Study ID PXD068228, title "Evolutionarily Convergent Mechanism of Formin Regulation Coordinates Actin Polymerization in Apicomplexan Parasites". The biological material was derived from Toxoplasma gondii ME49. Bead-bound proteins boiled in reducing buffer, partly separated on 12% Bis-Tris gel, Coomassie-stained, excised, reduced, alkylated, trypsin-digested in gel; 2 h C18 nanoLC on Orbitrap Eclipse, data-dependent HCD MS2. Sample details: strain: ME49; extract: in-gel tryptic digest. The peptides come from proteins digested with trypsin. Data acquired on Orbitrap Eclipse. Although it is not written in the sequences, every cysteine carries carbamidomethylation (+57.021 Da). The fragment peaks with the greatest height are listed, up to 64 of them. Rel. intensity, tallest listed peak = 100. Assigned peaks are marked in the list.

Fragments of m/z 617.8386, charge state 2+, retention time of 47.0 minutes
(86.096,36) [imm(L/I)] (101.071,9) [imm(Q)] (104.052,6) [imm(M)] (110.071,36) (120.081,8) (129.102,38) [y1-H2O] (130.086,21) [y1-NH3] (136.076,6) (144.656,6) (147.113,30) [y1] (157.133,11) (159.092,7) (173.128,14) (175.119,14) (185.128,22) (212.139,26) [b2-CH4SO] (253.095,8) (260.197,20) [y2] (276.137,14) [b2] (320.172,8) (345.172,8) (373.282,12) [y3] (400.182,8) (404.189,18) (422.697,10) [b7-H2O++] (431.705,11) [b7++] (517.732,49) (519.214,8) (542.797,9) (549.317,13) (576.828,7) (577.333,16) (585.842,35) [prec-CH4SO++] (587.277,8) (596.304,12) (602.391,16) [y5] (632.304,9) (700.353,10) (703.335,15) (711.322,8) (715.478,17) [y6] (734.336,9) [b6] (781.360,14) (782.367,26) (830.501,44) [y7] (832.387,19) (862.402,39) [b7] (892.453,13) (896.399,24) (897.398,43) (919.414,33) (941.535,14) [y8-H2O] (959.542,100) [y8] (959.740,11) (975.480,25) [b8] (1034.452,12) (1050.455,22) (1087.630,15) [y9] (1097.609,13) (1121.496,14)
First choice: M(+15.99)KEDLTQLIK, 0.99
Chemical formula: C53H95N13O18S; Calculated monoisotopic mass: 1233.6639 Da; Explained intensity: 48%; Bonds covered: 9 of 9; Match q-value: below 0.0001; Protein's organism: Toxoplasma gondii; Observed mass: 1233.663 Da
Likely also present: LAMSEALDGGDR, 2+, precursor 617.79. Ions: y1 (175.119) | b2 (185.128) | y4 (404.189) | y5 (519.214) | y6 (632.304) | y7 (703.335) | y8 (832.387) | y9 (919.414) | y10 (1050.455) | y11 (1121.496)